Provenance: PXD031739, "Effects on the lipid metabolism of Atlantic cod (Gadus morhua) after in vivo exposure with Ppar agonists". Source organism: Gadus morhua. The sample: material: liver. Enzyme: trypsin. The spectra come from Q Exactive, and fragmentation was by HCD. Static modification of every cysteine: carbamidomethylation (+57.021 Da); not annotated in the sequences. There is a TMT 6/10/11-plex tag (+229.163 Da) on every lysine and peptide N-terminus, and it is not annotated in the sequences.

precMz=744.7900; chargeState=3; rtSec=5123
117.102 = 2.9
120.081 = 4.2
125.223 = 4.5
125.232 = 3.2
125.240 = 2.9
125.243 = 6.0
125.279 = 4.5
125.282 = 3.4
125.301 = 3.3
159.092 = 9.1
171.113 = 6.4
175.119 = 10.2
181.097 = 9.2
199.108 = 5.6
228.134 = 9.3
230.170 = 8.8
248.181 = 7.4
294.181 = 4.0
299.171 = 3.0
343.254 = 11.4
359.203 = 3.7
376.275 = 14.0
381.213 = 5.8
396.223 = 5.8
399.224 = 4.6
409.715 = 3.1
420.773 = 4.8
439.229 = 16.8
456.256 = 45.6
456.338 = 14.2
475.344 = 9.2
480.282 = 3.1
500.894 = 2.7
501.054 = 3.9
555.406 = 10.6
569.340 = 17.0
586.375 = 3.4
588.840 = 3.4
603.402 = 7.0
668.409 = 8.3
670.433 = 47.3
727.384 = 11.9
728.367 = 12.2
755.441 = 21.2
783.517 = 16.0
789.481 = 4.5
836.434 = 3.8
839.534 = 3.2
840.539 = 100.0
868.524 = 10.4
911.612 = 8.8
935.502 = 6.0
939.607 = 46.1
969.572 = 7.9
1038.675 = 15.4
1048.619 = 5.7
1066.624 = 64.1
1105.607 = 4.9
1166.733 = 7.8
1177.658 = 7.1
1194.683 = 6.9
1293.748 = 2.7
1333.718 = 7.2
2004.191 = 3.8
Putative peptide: LIVDLGVVQPTLSVLPPSR
Assignment confidence: near certain, 99%
Molecular formula: C100[13C]4H179N24[15N]O28
Mass error: +1.2 ppm
Bonds covered: 17 of 18
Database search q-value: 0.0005
Order not fixed by the main ion series: P17-S18
Fragment annotation:
LG internal 171.11
y1+ 175.12
PT-H2O internal 181.10
PT internal 199.11
VQ internal 228.13
cleaved tag 230.17
b1+ 343.25
y3+ 359.20
PTLS internal 399.22
y4-NH3+ 439.23
y4+ 456.26
b2+ 456.34
b3+ 555.41
y5+ 569.34
y11-H2O++ 588.84
y6+ 668.41
b4+ 670.43
y7+ 755.44
b5+ 783.52
b6+ 840.54
y8+ 868.52
a7+ 911.61
b7+ 939.61
y9+ 969.57
b8+ 1038.68
y10-H2O+ 1048.62
y10+ 1066.62
b9+ 1166.73
y11-NH3+ 1177.66
y11+ 1194.68
y12+ 1293.75